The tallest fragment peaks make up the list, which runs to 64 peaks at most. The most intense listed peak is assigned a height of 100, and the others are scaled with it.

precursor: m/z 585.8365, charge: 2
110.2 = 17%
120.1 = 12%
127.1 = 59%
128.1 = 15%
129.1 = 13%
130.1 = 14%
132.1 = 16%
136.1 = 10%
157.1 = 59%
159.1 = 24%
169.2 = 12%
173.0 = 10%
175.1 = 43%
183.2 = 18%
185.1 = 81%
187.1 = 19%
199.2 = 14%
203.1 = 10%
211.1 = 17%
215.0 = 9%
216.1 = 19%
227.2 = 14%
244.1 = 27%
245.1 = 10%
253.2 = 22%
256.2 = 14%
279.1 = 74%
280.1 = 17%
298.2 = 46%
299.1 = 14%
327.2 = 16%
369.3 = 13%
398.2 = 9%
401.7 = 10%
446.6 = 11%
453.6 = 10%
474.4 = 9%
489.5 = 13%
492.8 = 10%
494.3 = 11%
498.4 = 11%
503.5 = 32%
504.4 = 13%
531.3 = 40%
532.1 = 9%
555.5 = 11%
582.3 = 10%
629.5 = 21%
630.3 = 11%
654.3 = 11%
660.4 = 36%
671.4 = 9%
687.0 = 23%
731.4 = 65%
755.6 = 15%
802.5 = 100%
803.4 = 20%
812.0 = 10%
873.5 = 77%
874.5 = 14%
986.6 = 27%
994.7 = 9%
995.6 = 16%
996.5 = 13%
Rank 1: ALLAAAEGWLR
Reliability: very strong
Modifications: none; Elemental formula: C54H87N15O14; Calculated monoisotopic mass: 1169.6557 Da; Bonds covered: 8 of 10; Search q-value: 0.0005
Peak labels:
175.1	y1
474.4	y3
531.3	y4
660.4	y5
731.4	y6
802.5	y7
401.7	y7^2
873.5	y8
986.6	y9
185.1	b2
298.2	b3
369.3	b4
157.1	a2
159.1	immonium W
803.4	y7 isotope
874.5	y8 isotope

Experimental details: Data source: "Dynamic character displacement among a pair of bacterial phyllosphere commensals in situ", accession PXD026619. The study's record names Rhizobium sp. Leaf68 and Sphingomonas sp. Leaf257. Enzymatic digestion was performed using trypsin. MS/MS on Orbitrap Fusion, fragmentation by HCD. MS2 resolution: low (0.5 m/z tolerance).